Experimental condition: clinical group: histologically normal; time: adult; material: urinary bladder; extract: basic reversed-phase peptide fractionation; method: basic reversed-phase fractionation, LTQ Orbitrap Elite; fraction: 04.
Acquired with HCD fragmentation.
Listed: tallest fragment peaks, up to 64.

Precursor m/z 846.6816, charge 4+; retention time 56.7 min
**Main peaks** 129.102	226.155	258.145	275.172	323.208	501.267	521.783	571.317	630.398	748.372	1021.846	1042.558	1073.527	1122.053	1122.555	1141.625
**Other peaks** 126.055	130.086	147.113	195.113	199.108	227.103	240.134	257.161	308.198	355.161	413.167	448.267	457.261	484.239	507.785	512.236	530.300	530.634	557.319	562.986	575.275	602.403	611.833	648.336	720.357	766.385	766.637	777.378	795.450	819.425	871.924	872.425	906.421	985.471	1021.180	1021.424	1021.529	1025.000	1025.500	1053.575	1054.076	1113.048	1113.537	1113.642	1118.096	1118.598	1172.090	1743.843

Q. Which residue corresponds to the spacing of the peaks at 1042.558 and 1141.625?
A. Taking the difference yields 99.067, in agreement with valine (V), residue mass 99.068.

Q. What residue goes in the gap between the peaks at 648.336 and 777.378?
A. Delta = 129.042; match: glutamate (E) (residue mass 129.043).

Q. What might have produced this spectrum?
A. PPKPPLPEGEVPPPRPPPPEEKDEEFPEQK
Est. probability: 0.99

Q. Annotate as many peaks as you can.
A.
ion	m/z
y1-H2O	129.102
y1-NH3	130.086
y1	147.113
b2	195.113
PE-CO internal	199.108
PK internal	226.155
PE internal	227.103
y2-H2O	257.161
y2-NH3	258.145
y2	275.172
PPL internal	308.198
b3	323.208
PEQ internal	355.161
PEGE internal	413.167
PPPR internal	448.267
b9^2	457.261
y4-NH3	484.239
y4	501.267
PEGEV internal	512.236
b10^2	521.783
b15^3	530.300
b15^3 M+1	530.634
b11^2	571.317
y9^2	575.275
a6	602.403
b6	630.398
y5	648.336
y19^3	748.372
y6	777.378
y7	906.421
y27^3	1021.180
y17^2	1025.000
y17^2 M+1	1025.500
b10	1042.558
b20^2	1053.575
b20^2 M+1	1054.076
y18^2	1073.527
y19-H2O^2	1113.048
y19-NH3^2	1113.537
b21^2	1118.096
b21^2 M+1	1118.598
y19^2	1122.053
y19^2 M+1	1122.555
b11	1141.625

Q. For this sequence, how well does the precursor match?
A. -3.3 ppm, based on a calculated m/z of 846.6844.

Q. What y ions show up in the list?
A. y1, y2, y4, y5, y6, y7, y9, y17, y18, y19 and y27.